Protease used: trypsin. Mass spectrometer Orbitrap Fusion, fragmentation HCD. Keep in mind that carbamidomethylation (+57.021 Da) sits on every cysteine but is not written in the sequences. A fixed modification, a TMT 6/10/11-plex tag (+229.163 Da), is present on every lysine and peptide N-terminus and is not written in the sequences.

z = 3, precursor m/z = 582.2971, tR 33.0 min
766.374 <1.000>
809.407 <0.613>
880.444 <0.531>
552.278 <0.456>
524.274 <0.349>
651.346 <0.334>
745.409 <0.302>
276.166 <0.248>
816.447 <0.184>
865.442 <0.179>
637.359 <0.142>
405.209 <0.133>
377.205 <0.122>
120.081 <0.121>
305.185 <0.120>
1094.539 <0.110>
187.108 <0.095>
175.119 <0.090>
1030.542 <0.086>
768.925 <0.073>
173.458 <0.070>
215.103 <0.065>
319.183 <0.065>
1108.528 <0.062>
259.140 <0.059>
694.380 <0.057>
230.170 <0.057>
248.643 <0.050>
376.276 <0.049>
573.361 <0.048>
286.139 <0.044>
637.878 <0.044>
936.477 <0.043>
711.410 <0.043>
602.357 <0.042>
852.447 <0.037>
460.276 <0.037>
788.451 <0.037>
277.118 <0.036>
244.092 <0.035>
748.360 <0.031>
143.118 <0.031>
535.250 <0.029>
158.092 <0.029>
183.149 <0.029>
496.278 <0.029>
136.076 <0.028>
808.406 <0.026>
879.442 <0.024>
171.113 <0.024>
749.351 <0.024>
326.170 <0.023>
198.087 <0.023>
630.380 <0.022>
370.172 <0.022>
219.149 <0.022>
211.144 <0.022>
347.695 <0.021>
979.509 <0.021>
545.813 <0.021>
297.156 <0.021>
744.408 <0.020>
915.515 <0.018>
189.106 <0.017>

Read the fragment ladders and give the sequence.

The precursor is at m/z 582.2971, its charge is 3+, and its neutral mass is 1743.869 Da.

y ions in order from the C-terminus, measured from water plus a proton (19.018):
y1 175.119: +156.101 = R
y2 276.166: +101.047 = T
y3 405.209: +129.043 = E
y4 552.278: +147.069 = F
y5 651.346: +99.068 = V
y6 766.374: +115.028 = D
y7 865.442: +99.068 = V
y8 936.477: +71.035 = A
y10 1108.528: +172.051 = a gap that may be D + G (this step gives no order)
The gap from the last y ion to the whole peptide (MH+) is 636.35, which corresponds to an open gap

b series, read from the N-terminus, starting from a proton (1.007):
b1 377.205: +376.198 = M(+15.99) with the terminal +229.16
b2 524.274: +147.069 = F
b3 637.359: +113.085 = L/I
b4 694.380: +57.021 = G
b5 809.407: +115.027 = D
b6 880.444: +71.037 = A
b7 979.509: +99.065 = V
b8 1094.539: +115.030 = D

The matched peptide reads M[Oxidation]FLGDAVDVFETR and has a calculated mass of 1743.870 Da. These steps cannot tell L from I.

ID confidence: 99%
Marked peaks: 175.119 is y1; 276.166 is y2; 405.209 is y3; 552.278 is y4; 651.346 is y5; 766.374 is y6; 865.442 is y7; 936.477 is y8; 1108.528 is y10; 377.205 is b1; 524.274 is b2; 637.359 is b3; 694.380 is b4; 809.407 is b5; 880.444 is b6; 979.509 is b7; 1094.539 is b8; 158.092 is y1-NH3; 259.140 is y2-NH3; 535.250 is y4-NH3; 748.360 is y6-H2O; 749.351 is y6-NH3; 460.276 is b2-CH4SO; 573.361 is b3-CH4SO; 630.380 is b4-CH4SO; 745.409 is b5-CH4SO; 816.447 is b6-CH4SO; 915.515 is b7-CH4SO; 1030.542 is b8-CH4SO; 496.278 is a2; 852.447 is a6; 143.118 is int. LG-CO; 171.113 is int. LG; 187.108 is int. VD-CO; 215.103 is int. VD; 244.092 is int. GDA; 277.118 is int. FE; 286.139 is int. LGD; 120.081 is imm F; 230.170 is intact tag